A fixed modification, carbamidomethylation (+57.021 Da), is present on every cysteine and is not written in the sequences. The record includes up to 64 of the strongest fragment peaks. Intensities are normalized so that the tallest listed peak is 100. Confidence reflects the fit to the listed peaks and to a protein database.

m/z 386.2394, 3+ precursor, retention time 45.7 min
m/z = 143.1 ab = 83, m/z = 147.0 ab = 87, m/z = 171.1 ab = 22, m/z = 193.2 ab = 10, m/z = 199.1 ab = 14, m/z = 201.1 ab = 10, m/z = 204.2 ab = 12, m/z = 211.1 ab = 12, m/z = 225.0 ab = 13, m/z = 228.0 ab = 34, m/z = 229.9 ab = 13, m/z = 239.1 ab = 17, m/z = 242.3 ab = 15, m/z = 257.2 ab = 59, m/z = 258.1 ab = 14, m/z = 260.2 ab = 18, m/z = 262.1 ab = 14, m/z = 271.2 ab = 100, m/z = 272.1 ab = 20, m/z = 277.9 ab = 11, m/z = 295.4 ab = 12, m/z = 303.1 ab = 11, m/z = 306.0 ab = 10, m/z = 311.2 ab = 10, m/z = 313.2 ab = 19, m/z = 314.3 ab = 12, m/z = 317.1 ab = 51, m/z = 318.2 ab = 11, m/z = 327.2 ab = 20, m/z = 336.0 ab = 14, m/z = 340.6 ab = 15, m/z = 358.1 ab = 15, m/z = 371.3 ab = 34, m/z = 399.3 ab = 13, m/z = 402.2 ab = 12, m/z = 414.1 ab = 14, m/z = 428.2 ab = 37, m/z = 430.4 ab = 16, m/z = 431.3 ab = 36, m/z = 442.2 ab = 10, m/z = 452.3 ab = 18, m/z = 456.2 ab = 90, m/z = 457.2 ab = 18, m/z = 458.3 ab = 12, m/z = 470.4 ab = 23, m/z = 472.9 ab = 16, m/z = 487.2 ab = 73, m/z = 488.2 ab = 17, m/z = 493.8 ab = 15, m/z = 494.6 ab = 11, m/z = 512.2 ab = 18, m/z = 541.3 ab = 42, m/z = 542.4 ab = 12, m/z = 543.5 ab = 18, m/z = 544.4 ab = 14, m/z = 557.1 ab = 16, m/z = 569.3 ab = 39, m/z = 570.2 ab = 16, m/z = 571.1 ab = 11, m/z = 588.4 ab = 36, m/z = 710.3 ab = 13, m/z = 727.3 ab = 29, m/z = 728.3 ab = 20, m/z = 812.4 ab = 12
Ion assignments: a2 (143.1) | y1 (147.0) | b2 (171.1) | y2 (260.2) | y3 (317.1) | b3 (327.2) | y4 (430.4) | b4 (456.2) | b4 13C (457.2) | y5 (487.2) | y5 13C (488.2) | y9++ (493.8) | y10++ (543.5) | b5 (569.3) | b5 13C (570.2) | y6 (588.4) | b7 (727.3)
Likeliest peptide: AVREITGLGLK (confidence 0.99)
Precursor mass error: -1.0 ppm | Share of listed intensity explained: 42% | Bond coverage: 10 of 10 | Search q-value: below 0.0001 | Protein: Large ribosomal subunit protein bL12 (rplL, D6GQ77) | Location: 73-83 | Protein's organism: Filifactor alocis | Precursor neutral mass: 1155.696 Da

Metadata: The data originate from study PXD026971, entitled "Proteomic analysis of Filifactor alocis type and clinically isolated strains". The sample originates from Filifactor alocis. The sample: material: cells; medium: fastidious anaerobe agar; time: 3 days; extract: tryptic digest (PreOmics iST). The peptides come from proteins digested with trypsin. The mass spectrometer used was Orbitrap Fusion, with HCD as the fragmentation method. The fragment scans are low resolution (about ±0.5 m/z).